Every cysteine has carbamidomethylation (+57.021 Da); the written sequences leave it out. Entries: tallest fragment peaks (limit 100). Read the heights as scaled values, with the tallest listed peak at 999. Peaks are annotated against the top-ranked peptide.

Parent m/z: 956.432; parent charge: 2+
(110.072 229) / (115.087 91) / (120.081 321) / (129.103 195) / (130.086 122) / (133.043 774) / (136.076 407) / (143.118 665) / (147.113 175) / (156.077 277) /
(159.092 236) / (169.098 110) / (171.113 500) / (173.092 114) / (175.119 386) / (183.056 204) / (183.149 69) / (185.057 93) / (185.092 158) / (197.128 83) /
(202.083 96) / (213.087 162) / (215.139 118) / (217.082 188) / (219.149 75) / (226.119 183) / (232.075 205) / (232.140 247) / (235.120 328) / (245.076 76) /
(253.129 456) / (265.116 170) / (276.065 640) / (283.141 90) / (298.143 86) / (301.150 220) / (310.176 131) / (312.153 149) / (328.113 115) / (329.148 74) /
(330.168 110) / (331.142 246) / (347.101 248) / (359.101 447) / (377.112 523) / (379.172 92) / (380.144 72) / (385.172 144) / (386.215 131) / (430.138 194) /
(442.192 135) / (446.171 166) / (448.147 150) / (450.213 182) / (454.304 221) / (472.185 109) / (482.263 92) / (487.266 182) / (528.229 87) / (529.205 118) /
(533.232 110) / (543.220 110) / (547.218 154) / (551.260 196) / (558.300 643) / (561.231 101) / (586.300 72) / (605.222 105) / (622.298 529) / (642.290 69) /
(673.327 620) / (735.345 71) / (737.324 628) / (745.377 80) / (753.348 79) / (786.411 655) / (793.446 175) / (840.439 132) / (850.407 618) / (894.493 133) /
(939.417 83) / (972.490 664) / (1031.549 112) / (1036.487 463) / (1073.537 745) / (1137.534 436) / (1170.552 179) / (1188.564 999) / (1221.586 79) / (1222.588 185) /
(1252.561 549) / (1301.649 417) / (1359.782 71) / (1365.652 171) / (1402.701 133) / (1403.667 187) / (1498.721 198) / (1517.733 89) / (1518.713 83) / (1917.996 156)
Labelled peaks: y_1 (175.119) | y_2 (232.140) | y_3 (379.172) | y_4 (450.213) | y_5 (551.260) | y_6 (622.298) | y_7 (737.324) | y_8 (850.407) | y_9 (1036.487) | y_10 (1137.534) | y_11 (1252.561) | y_12 (1365.652) | b_2 (171.113) | b_3 (331.142) | b_4 (446.171) | b_5 (547.218) | y_4-CH4SO (386.215) | y_5-CH4SO (487.266) | y_6-CH4SO (558.300) | y_7-CH4SO (673.327) | y_8-CH4SO (786.411) | y_9-CH4SO (972.490) | y_10-CH4SO (1073.537) | y_11-CH4SO (1188.564) | y_12-CH4SO (1301.649) | y_13-CH4SO (1402.701) | b_5-H2O (529.205) | b_6-H2O (642.290) | a_2 (143.118) | internal DTL-H2O (312.153) | internal DTL (330.168) | internal ACD (347.101) | internal CDT-H2O (359.101) | internal CDT (377.112) | internal ACDT (448.147) | immonium C(cam) (133.043) | immonium W (159.092)
Sequence: VACDTLDTWIDATAM[Oxidation]GR - secure
Modified residues: oxidation on M15 | Molecular formula: C79H126N22O29S2 | Theoretical neutral mass: 1910.8502 Da | Explained intensity: 59% | Measured neutral mass: 1910.849 Da

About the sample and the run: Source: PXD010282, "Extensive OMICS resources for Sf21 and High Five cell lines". Organisms in this study: Spodoptera frugiperda and Trichoplusia ni. Sample details: strain: Sf21; material: cells; extract: tryptic peptides, high pH reversed-phase prefractionated; method: MaxQuant Andromeda peak list, HCD FTMS. The sample was digested using trypsin. Note that fragments of known charge are reported as if singly charged.